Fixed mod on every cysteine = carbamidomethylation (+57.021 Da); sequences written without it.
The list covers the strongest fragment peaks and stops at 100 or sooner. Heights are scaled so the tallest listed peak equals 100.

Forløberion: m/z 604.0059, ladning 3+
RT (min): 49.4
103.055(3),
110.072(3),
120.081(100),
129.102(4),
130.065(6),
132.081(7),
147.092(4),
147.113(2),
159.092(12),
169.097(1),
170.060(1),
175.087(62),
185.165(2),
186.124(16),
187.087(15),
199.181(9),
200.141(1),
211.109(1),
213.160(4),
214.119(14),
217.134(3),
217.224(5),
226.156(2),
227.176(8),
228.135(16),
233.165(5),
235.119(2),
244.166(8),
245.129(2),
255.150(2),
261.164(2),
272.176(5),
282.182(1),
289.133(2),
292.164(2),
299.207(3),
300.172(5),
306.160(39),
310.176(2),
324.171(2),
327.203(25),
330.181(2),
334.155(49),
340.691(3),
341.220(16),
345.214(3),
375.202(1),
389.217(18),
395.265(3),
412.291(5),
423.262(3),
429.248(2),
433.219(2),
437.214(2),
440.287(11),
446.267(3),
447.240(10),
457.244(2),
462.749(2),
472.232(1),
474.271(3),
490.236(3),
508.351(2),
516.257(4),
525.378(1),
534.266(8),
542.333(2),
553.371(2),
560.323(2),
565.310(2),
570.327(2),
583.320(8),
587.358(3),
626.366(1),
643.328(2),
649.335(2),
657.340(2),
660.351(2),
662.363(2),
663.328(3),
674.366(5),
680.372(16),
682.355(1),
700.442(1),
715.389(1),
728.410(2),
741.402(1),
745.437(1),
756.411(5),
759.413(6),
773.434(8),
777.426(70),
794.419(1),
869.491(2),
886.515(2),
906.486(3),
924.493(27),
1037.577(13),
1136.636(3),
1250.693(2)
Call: FWLLNVLFPPHTTPK
Estimated confidence: 0.98
Mods: none
Formula: C91H132N20O19
Calculated mass: 1808.9978 Da
Error: -1.0 ppm
Source protein: Phosphatidylcholine-sterol acyltransferase (LCAT, P04180)
Location: 25-39
Precursor neutral mass: 1808.996 Da
Peptide ends: one end was not made by the enzyme
Order not shown by the fragments: F1-W2, H11-T12
Fragment matches:
120.081: Imm-F
777.426: y7
334.155: b2
306.160: a2
924.493: y8
327.203: y3-18
389.217: y7(2+)
228.135: internal LN
341.220: internal LLN
680.372: y6
186.124: internal NV-28
214.119: internal NV
1037.577: y9
159.092: Imm-W
440.287: internal LLNV
447.240: b3
199.181: internal LL-28
244.166: y2
227.176: internal LL
583.320: y5
773.434: b6
534.266: internal PPHTT
759.413: y7-18
272.176: internal WL-28
674.366: b5
756.411: b6-17
300.172: internal WL
213.160: internal VL
129.102: y1-18
340.691: y6(2+)
474.271: internal NVLF
110.072: Imm-H
345.214: y3
1136.636: y10
217.134: internal FP-28
906.486: y8-18
185.165: internal VL-28
147.113: y1
433.219: internal PPHT
1250.693: y11
560.323: b4
657.340: b5-17
662.363: y6-18
245.129: internal FP
235.119: internal PH
226.156: y2-18
292.164: y5(2+)
462.749: y8(2+)
886.515: b7
565.310: y5-18
437.214: internal PHTT
869.491: b7-17
200.141: internal LN-28
745.437: a6

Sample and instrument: Biological source: Homo sapiens. Conditions of this sample: material: HDL from plasma; clinical group: hemodialysis, non-diabetic. Proteolysis was carried out with trypsin. Which instrument? Q Exactive.